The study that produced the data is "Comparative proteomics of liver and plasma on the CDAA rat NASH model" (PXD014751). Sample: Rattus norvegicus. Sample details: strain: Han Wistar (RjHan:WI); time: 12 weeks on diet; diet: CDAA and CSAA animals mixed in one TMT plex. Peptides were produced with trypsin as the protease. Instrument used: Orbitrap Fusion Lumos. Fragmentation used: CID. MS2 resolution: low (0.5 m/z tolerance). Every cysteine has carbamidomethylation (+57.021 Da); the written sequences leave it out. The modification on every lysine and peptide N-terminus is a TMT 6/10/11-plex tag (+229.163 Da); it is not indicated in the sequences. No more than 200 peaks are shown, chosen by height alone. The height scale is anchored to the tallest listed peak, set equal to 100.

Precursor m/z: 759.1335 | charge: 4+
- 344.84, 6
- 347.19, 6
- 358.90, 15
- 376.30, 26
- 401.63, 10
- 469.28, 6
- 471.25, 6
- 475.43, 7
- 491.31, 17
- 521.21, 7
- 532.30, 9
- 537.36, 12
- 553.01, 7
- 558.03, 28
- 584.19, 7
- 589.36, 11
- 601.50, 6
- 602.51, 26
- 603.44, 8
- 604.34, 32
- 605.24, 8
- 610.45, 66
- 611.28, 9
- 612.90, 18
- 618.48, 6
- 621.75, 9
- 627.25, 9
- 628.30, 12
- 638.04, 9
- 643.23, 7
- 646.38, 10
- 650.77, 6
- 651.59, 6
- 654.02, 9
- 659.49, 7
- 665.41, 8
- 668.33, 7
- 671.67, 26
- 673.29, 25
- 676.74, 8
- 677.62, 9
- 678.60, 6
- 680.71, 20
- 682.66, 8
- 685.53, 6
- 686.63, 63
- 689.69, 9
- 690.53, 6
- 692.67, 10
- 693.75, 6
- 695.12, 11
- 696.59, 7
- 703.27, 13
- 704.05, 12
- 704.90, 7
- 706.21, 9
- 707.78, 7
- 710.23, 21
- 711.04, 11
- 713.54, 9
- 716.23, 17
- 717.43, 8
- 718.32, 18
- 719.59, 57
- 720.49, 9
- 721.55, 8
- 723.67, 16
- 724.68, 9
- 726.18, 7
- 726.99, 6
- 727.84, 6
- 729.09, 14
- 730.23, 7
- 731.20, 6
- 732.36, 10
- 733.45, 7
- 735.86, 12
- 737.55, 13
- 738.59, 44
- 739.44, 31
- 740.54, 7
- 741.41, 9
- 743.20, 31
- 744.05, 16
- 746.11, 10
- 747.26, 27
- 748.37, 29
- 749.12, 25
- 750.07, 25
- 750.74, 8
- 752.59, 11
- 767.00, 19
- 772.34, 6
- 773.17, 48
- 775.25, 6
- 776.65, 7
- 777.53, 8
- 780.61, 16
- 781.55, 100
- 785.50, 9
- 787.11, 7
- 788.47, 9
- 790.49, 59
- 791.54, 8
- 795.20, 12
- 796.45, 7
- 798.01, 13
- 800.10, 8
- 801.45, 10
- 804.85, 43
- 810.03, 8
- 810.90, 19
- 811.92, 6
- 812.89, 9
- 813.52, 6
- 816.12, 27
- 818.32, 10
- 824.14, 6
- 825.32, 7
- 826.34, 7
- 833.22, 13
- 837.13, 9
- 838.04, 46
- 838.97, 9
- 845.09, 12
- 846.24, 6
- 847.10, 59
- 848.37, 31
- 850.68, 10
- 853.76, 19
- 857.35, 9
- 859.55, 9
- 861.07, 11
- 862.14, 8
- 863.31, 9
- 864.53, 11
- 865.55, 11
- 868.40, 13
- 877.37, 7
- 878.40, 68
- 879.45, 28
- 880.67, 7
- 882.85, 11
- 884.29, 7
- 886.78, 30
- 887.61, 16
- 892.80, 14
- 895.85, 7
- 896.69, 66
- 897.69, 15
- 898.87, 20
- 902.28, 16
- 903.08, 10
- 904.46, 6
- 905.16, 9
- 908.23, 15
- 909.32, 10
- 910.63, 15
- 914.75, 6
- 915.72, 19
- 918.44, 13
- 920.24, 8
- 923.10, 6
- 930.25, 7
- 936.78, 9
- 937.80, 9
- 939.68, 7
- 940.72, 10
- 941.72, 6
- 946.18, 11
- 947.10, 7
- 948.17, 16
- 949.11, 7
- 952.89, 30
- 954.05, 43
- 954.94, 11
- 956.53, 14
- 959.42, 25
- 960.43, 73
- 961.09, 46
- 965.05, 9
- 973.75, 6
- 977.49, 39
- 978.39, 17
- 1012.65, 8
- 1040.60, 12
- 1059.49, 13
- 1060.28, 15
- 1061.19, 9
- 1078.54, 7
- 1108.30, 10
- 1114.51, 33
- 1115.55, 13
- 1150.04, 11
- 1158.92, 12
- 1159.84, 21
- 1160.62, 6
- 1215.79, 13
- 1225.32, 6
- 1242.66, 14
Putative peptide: KEPGAYDWSSIVQHVCELEGDR
Est. probability: 99%
Could also be: -
Modifications: only the fixed ones | Monoisotopic mass: 3032.5068 Da | Precursor error: -0.6 ppm | Intensity explained: 23% | Backbone bonds with an ion: 13 of 21 | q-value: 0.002 | Observed mass: 3032.505 Da
Peaks accounted for: 347.19 is y3 +GDR, 589.36 is y5 +LE, 718.32 is y6 +E, 878.40 is y7 +C, 977.49 is y8 +V, 1114.51 is y9 +H, 1242.66 is y10 +Q, 908.23 is y15²⁺, 1159.84 is y20²⁺, 813.52 is b3 +KEP, 610.45 is b7²⁺, 790.49 is b10²⁺ +WSS, 847.10 is b11²⁺ +I, 686.63 is b14³⁺ +VQH, 954.05 is b21³⁺, 785.50 is a3, 896.69 is b12²⁺ or b19³⁺, 960.43 is b13²⁺ or y8-NH3, 879.45 is y7+i, 978.39 is y8+i, 1115.55 is y9+i